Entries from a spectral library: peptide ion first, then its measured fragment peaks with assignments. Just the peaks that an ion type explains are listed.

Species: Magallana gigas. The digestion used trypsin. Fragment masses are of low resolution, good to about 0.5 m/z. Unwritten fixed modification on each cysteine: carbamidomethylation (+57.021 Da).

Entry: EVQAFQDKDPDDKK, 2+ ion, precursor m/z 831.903
275.30 8 y2
339.26 6 b3-18
390.33 7 y3
410.26 6 b4-18
584.35 11 y5-18
602.37 85 y5
603.33 20 y5 13C
717.47 12 y6
718.44 5 y6 13C
818.40 6 b7
823.08 100 parent-18^2
845.52 11 y7
846.52 5 y7 13C
960.48 6 y8
1043.49 23 b9-18
1061.50 90 b9
1062.52 40 b9 13C
1235.63 5 y10
1236.65 5 y10 13C
1273.61 8 b11
1274.63 6 b11 13C
1306.75 5 y11
1370.64 7 b12-18
1371.67 7 b12-17
1388.63 26 b12
1389.63 12 b12 13C
How sure: confident

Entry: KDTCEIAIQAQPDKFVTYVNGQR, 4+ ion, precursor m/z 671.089
419.38 15 y7^2
474.23 54 y4
475.27 16 y4 13C
566.01 20 b10^2
573.23 53 y5
574.26 14 y5 13C
615.85 42 b16^3
629.68 19 b11^2
649.52 74 b17^3
712.52 28 y12^2
774.98 15 b20^3
799.99 39 b14^2
812.18 14 y14^2
837.33 52 y7
838.38 22 y7 13C
873.64 100 b15^2
923.11 62 b16^2
964.59 45 b17-18^2
973.63 40 b17^2
1055.22 28 b18^2
How sure: confident

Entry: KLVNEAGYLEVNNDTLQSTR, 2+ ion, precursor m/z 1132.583
567.27 28 b5-17
655.33 20 b6
705.40 67 y6
706.38 21 y6 13C
803.42 23 y7-17
820.44 21 y7
934.50 30 y8
988.50 40 b9
1048.47 82 y9
1049.45 33 y9 13C
1117.58 33 b10
1147.55 61 y10
1148.52 34 y10 13C
1216.61 46 b11
1217.59 24 b11 13C
1276.59 100 y11
1277.58 36 y11 13C
1389.67 75 y12
1390.67 35 y12 13C
1552.73 28 y13
1559.73 31 b14
1609.85 74 y14
1610.75 63 y14 13C
1680.81 52 y15
1681.78 33 y15 13C
How sure: confident